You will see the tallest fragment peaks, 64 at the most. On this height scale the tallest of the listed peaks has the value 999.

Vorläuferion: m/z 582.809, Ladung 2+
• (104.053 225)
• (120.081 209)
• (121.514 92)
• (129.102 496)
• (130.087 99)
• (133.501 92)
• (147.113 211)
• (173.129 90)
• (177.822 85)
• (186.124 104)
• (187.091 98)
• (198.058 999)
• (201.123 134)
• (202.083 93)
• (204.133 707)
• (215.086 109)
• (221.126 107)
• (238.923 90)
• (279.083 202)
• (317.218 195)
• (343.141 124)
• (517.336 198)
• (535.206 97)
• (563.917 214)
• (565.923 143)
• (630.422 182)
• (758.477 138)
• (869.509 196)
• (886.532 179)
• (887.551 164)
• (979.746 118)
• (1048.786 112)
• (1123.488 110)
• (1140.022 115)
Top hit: M[Oxidation]MQQLSLLGK
Assignment confidence: 55%
Other candidates: MM[Oxidation]QQLSLLGK 45%
The doubt is over which residue is modified.
Source protein: PTS system, glucose-like IIBC component (CD630_30890, Q184S5)
Position in protein: 1-10
Species: Clostridioides difficile
Observed mass: 1163.603 Da
Identified fragments under the best match:
204.13 y2
129.10 y1-H2O
104.05 Imm-M
147.11 y1
279.08 b2
517.34 y5
869.51 y8-NH3
317.22 y3
630.42 y6
886.53 y8
758.48 y7
201.12 int(LS)
343.14 b3-CH4SO
215.09 b2-CH4SO
186.12 y2-H2O
130.09 y1-NH3
535.21 b4
173.13 int(LS-CO)

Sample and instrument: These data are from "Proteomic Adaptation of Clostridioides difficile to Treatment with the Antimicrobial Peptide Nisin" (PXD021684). The sample was prepared from Clostridioides difficile 630. Sample conditions: strain: 630Δerm; genotype: wild type; material: cells; medium: brain heart infusion; treatment: none (control, before nisin); time: 0 min; extract: membrane fraction; method: Q Exactive, top10 DDA. enzyme=trypsin. Fragmentation: HCD.